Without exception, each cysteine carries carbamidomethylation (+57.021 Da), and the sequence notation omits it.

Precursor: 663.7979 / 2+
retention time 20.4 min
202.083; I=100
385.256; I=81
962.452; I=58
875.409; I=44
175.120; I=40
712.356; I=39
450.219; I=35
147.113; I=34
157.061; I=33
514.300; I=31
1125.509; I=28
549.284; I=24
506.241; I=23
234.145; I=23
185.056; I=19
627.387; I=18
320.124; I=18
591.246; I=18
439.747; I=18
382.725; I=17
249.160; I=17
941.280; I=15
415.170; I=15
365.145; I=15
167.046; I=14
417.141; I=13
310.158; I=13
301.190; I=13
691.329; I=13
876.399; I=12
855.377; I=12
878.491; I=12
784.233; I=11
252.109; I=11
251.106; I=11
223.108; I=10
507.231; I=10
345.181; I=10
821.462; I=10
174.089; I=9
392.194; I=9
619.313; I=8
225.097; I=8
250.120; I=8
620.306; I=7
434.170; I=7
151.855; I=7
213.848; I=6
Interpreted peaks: 147.11 (y_1 +K), 234.15 (y_2 +S), 450.22 (y_4 +SE), 549.28 (y_5 +V), 712.36 (y_6 +Y), 875.41 (y_7 +Y), 962.45 (y_8 +S), 1125.51 (y_9 +Y), 202.08 (b_2 +SN), 365.15 (b_3 +Y), 345.18 (y_3-H2O), 185.06 (b_2-NH3), 434.17 (b_4-H2O), 174.09 (a_2)
Peptide candidates: {"SNYSYYVSESK": "99%"}
Molecular formula: C59H83N13O22 | Calculated mass: 1325.5776 Da | Error: +2.8 ppm | Explained intensity: 44% | Measured neutral mass: 1325.581 Da

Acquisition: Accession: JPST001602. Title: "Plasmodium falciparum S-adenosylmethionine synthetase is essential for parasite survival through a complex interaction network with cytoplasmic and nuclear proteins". The sample: organism: Plasmodium falciparum; strain: NF54; extract: streptavidin pull-down of biotinylated proteins; method: nanoLC-MS/MS Orbitrap Exploris 480 DDA positive mode. Peptides were generated by digestion with trypsin. Fragmentation | HCD.